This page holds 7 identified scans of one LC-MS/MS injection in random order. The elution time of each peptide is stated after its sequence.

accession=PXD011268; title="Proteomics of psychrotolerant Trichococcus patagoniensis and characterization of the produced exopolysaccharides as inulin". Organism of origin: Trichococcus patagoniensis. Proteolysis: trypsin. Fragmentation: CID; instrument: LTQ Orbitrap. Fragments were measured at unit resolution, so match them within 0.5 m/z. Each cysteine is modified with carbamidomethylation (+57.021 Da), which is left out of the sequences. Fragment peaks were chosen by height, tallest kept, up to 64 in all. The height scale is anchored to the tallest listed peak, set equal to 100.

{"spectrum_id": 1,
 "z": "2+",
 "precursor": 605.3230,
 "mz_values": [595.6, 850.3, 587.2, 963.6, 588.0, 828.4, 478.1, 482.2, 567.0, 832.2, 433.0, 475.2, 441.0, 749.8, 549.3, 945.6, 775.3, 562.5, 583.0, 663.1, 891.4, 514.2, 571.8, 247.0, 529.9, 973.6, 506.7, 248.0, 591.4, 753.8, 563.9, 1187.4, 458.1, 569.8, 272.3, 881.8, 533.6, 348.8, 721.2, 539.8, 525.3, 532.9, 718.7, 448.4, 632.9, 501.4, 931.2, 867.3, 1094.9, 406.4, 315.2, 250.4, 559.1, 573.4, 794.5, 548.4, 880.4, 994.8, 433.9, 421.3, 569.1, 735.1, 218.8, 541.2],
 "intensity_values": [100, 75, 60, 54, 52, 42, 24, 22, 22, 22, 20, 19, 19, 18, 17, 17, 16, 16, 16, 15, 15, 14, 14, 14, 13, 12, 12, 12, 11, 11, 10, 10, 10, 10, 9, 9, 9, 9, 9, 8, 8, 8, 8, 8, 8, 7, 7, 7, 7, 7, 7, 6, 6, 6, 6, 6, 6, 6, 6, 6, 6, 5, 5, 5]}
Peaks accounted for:
- y7, 735.1
- y8 +D, 850.3
- y9 +I, 963.6
- y9++, 482.2
- b2 +VF, 247.0
- b4 +ID, 475.2
- y5-H2O, 559.1
- b5-H2O, 514.2
Match: VFIDGTEVTTK [confident]
RT (min): 24.1

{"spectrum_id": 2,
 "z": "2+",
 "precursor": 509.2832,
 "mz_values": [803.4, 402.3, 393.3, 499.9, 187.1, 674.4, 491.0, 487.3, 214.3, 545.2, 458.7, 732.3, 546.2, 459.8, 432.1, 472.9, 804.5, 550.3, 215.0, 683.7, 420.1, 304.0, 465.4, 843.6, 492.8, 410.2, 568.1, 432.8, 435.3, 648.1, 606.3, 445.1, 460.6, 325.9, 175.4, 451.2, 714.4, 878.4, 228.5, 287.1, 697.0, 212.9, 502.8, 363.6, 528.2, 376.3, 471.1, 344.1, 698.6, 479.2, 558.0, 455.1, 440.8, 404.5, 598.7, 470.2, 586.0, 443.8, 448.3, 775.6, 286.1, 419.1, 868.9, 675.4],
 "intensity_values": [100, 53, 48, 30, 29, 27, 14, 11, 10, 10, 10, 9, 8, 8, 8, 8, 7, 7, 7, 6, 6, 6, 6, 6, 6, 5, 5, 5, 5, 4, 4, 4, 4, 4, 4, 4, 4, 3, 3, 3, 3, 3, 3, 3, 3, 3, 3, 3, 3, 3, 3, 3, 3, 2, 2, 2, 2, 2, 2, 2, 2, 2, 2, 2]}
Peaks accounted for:
- y2 +ER, 304.0
- y3 +K, 432.1
- y4 +L, 545.2
- y5 +E, 674.4
- y6 +E, 803.4
- y6++, 402.3
- y7++ +I, 458.7
- b2 +TI, 215.0
- b3 +E, 344.1
- b6 +ELK, 714.4
- y2-H2O, 286.1
- y4-NH3, 528.2
- y6-H2O++, 393.3
- b4-H2O, 455.1
- b5-H2O, 568.1
- a2, 187.1
- p-H2O++, 499.9
- y5 M+1, 675.4
- y6 M+1, 804.5
Match: TIEELKER [confident]
RT (min): 14.4

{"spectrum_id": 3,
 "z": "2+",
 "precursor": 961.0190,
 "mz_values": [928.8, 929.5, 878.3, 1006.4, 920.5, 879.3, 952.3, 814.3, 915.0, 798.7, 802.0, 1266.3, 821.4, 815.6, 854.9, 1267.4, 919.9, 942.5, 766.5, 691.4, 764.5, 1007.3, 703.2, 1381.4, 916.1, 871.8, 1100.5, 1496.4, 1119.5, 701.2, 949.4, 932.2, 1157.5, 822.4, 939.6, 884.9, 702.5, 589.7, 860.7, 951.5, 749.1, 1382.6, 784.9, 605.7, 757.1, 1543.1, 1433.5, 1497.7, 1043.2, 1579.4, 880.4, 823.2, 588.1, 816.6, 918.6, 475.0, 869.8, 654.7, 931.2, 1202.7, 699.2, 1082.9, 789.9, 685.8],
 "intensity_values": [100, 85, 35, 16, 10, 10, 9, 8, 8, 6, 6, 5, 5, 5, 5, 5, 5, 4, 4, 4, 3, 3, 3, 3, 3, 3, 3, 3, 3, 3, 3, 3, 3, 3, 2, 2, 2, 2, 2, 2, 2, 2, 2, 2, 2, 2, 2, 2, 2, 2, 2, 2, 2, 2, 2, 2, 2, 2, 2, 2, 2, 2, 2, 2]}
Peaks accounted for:
- y8, 821.4
- y9 +G, 878.3
- y10 +K, 1006.4
- y11 +L, 1119.5
- y13++ +DF, 691.4
- y16++ +IVD, 854.9
- b10, 1100.5
- b11 +G, 1157.5
- y8 M+1, 822.4
- y9 M+1, 879.3
- y10 M+1, 1007.3
Match: VLIVDDFLKGGGTINGM[+15.9949]R [confident]
RT (min): 42.1

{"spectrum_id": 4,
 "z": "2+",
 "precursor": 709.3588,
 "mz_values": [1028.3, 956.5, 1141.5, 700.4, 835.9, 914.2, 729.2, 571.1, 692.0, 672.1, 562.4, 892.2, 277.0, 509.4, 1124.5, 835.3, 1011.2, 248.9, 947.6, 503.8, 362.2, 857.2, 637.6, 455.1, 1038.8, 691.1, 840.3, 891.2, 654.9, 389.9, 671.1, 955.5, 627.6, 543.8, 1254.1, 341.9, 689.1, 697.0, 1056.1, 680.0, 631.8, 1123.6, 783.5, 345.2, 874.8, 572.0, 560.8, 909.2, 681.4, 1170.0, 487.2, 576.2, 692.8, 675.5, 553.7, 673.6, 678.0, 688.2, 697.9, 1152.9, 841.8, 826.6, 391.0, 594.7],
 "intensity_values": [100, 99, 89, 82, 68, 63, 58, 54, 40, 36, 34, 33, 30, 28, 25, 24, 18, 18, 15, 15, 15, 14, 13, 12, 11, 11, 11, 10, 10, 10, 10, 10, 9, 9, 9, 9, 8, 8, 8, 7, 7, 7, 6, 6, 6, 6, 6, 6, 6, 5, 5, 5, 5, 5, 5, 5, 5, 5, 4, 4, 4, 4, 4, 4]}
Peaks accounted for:
- y5, 672.1
- y6 +G, 729.2
- y7 +Q, 857.2
- y8 +G, 914.2
- y9 +N, 1028.3
- y10 +L, 1141.5
- y10++, 571.1
- y11++ +L, 627.6
- b2 +YL, 277.0
- b3 +L, 389.9
- b6 +NGQ, 689.1
- b8 +GY, 909.2
- y7-NH3, 840.3
- y9-NH3, 1011.2
- y10-H2O, 1123.6
- b4-NH3, 487.2
- b6-H2O, 671.1
- b8-H2O, 891.2
- a2, 248.9
- y3 or a3, 362.2
- p-H2O++, 700.4
Match: YLLNGQGYFNTK [confident]
RT (min): 33.6

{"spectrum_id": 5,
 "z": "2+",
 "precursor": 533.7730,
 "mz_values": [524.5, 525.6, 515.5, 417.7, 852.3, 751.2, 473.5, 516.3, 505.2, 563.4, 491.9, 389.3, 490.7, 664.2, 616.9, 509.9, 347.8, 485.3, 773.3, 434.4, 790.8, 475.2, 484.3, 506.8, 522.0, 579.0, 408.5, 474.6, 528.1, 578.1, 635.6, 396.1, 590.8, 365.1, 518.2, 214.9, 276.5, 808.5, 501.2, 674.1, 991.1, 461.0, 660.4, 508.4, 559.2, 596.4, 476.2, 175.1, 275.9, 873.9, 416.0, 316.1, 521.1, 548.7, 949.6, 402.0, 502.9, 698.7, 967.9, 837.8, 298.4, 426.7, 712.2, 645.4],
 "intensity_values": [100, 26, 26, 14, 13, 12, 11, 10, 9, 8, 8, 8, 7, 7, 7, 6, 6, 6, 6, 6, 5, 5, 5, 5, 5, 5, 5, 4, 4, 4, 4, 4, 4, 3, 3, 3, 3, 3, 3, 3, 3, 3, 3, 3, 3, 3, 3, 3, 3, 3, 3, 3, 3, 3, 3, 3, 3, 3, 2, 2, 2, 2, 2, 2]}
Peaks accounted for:
- y6, 664.2
- y7 +S, 751.2
- y8 +T, 852.3
- b2 +VD, 214.9
- b3 +T, 316.1
- y8-H2O++, 417.7
- b8-H2O, 773.3
- p-H2O++, 524.5
Match: VDTSTSSITR [confident]
RT (min): 12.3

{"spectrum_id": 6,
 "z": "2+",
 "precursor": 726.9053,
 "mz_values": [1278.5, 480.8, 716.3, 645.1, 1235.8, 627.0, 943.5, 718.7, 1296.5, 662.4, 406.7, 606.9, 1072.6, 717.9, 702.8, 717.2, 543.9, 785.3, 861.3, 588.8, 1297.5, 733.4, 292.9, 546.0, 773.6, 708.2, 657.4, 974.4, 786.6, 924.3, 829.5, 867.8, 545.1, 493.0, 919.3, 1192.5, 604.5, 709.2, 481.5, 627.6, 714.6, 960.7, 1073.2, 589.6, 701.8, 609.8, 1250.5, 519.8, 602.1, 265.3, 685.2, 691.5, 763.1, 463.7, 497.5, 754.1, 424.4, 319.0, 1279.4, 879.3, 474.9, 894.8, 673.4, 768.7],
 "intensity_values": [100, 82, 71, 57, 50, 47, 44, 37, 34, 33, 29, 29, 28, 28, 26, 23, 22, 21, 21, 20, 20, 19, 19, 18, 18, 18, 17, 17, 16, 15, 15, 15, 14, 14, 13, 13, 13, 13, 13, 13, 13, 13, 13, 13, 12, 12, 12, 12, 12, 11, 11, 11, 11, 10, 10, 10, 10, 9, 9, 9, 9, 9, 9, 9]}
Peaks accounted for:
- y5, 662.4
- y6 +A, 733.4
- y8 +NI, 960.7
- y8++, 480.8
- y10++ +YE, 627.0
- b4, 493.0
- b11, 1278.5
- y6-NH3, 716.3
- y9-NH3, 1072.6
- p-H2O++, 717.9
- p-NH3++, 718.7
- y6-NH3 M+1, 717.2
- b11 M+1, 1279.4
Match: SIYENIAFALRR [confident]
RT (min): 41.8

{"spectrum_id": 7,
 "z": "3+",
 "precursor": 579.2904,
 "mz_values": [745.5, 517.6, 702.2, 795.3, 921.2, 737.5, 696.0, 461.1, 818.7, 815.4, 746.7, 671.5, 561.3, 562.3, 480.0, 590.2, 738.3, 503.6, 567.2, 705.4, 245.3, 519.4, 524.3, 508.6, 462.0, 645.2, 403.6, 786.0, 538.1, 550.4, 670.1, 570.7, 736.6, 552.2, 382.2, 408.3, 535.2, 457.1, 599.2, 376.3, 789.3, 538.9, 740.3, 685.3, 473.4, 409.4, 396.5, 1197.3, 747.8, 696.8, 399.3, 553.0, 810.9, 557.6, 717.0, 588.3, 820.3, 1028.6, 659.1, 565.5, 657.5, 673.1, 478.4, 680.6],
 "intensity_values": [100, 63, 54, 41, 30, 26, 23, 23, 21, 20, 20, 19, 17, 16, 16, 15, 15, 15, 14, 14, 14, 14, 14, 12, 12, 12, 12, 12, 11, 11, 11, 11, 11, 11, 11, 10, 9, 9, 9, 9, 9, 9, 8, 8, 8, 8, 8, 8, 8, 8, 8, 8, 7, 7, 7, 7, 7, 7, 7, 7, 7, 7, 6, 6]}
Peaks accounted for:
- y3 +TQK, 376.3
- y5 +YY, 702.2
- y6 +I, 815.4
- y6++, 408.3
- y12++, 740.3
- b6, 705.4
- b7++ +T, 403.6
- b8 +D, 921.2
- b8++, 461.1
- b9++ +I, 517.6
- b10++ +Y, 599.2
- b13++ +YTQ, 795.3
- y5-NH3, 685.3
- y9++ or b10-H2O++, 590.2
Match: KQSVDFTDIYYTQK [confident]
RT (min): 30.1